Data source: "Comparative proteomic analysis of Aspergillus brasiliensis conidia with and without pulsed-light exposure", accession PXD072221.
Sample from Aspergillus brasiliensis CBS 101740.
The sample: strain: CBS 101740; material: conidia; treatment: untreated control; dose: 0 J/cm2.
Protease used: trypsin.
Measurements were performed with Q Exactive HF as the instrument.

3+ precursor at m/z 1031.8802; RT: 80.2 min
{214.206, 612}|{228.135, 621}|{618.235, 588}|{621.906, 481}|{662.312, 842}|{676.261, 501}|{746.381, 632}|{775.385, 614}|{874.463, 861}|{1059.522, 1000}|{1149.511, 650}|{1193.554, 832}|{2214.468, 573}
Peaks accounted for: y6+ (662.312) | y7+ (775.385) | y8+ (874.463) | y10+ (1059.522)
Best match: MVPGAQPLKVGDVLDTTAQINAVINQESGK (prob. 60%)